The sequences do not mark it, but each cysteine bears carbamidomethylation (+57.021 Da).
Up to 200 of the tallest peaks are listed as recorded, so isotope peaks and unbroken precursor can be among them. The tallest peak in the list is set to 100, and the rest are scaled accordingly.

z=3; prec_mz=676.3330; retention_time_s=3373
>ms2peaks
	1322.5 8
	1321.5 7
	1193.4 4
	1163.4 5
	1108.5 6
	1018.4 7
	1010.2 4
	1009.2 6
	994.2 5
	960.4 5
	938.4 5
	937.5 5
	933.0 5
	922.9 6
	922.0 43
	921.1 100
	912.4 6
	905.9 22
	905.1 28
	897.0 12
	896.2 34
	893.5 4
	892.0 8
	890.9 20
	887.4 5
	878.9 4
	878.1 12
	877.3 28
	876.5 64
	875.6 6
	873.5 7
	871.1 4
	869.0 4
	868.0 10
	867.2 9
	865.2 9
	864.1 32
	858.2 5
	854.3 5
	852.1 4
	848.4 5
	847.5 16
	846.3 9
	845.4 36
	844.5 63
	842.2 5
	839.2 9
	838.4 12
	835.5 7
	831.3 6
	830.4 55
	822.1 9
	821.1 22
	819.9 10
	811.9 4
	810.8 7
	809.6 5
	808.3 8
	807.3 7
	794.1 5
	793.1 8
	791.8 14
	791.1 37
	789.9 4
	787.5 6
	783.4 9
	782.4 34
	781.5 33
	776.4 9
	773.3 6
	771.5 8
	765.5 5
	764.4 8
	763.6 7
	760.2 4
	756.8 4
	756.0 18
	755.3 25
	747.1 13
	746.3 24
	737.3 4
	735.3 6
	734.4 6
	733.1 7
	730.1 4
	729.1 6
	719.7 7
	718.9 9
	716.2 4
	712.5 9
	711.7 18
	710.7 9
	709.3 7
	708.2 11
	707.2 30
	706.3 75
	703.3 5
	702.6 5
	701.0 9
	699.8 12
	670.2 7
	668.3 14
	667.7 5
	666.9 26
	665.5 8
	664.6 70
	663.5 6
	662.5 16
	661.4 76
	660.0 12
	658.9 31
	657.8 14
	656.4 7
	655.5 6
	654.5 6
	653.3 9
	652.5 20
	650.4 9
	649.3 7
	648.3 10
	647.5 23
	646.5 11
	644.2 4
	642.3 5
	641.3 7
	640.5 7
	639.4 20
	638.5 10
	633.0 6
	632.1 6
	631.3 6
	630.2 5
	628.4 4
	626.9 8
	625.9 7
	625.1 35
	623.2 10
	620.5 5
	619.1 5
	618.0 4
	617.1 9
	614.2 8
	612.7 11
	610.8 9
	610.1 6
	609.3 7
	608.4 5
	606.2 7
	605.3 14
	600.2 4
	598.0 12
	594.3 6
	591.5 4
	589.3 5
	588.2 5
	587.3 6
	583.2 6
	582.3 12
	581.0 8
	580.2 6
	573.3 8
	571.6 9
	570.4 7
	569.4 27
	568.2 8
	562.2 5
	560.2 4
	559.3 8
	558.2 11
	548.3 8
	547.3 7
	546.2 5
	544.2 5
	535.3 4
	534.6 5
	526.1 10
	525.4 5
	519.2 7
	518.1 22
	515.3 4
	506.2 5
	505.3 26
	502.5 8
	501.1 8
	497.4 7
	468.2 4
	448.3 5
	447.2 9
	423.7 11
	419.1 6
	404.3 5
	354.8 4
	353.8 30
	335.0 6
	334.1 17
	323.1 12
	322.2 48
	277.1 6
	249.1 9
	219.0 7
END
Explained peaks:
661.4 → b13^2
706.3 → y6
844.5 → b17-18^2
830.4 → b8
322.2 → y2
791.1 → y15^2
864.1 → y8
707.2 → y6 isotope
353.8 → y6^2
905.1 → y17^2
755.3 → y14^2
518.1 → b5
711.7 → y13^2
334.1 → b3
847.5 → y16^2
605.3 → b6
582.3 → b11^2
447.2 → b4
865.2 → y8 isotope
610.8 → b12^2
807.3 → y7
519.2 → b5 isotope
606.2 → b6 isotope
609.3 → y5
831.3 → b8 isotope
1163.4 → b11
Sequence: AFDLASKPEGFGTPTADFR
Confidence in the match: 0.99
Modified residues: none; Chemical formula: C92H135N23O29; Mass error: -1.2 ppm; Cleavages seen: 11 of 18; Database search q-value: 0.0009; Observed mass: 2025.977 Da; Order taken from the database: A1-F2, K7-P8, E9-F11, T15-D17, F18-R19

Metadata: Protease for the digest: trypsin. MS/MS fragmentation: CID. Fragment tolerance: 0.5 m/z.